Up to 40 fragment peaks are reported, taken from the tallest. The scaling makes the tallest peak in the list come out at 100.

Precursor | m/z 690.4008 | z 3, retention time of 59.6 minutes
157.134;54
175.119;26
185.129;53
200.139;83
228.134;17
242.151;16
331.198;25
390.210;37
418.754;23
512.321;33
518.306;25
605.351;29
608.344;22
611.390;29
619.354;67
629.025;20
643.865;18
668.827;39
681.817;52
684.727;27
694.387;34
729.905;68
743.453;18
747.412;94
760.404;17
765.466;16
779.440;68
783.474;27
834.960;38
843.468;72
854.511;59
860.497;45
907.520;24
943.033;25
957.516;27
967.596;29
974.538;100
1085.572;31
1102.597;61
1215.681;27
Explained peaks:
y1 +R	175.119
y3 +TN	390.210
y4 +K	518.306
y5 +T	619.354
y6 +Q	747.412
y7 +L	860.497
y8 +N	974.538
y9 +Q	1102.597
y10 +L	1215.681
y10^2+	608.344
y11^2+ +A	643.865
y12^2+ +T	694.387
y13^2+ +A	729.905
y14^2+ +V	779.440
y15^2+ +Q	843.468
y16^2+ +K	907.520
y17^2+ +A	943.033
y17^3+	629.025
b2 +AL	185.129
b5 +AKQ	512.321
b6 +V	611.390
b8 +AT	783.474
b9 +A	854.511
b10 +L	967.596
b12^2+ +QN	605.351
y8-NH3	957.516
y9-NH3	1085.572
y15-NH3^2+	834.960
b8-H2O	765.466
b9-H2O^2+	418.754
a2	157.134
precursor-NH3^3+	684.727
internal AK	200.139
internal QV	228.134
internal LQ	242.151
internal TKT	331.198
Top candidate: ALAKQVATALQNLQTKTNR
Confidence in the match: 99%
Alternative assignments: none in contention
Modified residues: none; Formula: C88H157N29O28; Calculated mass: 2068.1753 Da; Share of listed intensity explained: 92%; Protein's organism: Homo sapiens

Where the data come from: Material from Homo sapiens was analysed. The protease used was trypsin. The fragments were produced by HCD.